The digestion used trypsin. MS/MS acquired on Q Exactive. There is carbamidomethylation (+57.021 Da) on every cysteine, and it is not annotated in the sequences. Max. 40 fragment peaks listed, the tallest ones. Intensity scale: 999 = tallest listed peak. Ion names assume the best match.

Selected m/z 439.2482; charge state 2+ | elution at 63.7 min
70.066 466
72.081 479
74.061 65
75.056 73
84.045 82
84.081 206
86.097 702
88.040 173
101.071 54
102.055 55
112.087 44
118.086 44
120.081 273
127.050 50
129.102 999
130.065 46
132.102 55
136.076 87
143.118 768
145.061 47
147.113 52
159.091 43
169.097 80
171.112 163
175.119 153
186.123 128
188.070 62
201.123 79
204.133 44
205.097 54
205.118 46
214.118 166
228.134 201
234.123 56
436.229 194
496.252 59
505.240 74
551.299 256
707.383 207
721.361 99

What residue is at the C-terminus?
R (arginine).

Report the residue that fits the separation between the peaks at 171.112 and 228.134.
The spacing comes out at 57.022. That corresponds to glycine (G), residue mass 57.021.

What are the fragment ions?
175.119: y(1) +R | 707.383: y(7) | 171.112: b(2) +GI | 228.134: b(3) +G | 143.118: a(2) | 205.097: int. GF | 214.118: int. GVG | 72.081: imm. V | 74.061: imm. T | 86.097: imm. L/I | 112.087: imm. R-NH3 | 120.081: imm. F

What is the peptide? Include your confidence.
GIGVGFATR (99%)